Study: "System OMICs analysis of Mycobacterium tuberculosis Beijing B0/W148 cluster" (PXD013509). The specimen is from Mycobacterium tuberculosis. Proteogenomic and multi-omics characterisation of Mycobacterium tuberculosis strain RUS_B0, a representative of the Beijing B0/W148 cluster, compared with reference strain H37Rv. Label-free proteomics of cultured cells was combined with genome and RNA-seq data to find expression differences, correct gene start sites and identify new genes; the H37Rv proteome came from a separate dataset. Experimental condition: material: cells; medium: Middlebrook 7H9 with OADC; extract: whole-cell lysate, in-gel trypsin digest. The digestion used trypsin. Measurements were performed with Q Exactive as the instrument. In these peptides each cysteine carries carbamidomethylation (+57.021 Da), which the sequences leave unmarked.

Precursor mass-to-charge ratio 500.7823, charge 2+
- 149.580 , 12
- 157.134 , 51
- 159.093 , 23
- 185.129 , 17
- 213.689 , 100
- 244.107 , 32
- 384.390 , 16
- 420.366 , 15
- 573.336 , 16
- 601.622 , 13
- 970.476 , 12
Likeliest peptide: ALGWIGQQK 0.90
Mods: none; Formula: C46H73N13O12; Calculated monoisotopic mass: 999.5502 Da; Error: -0.1 ppm; Observed mass: 999.550 Da
Identified fragments:
a2 157.134
imm(W) 159.093
b2 185.129
y5 573.336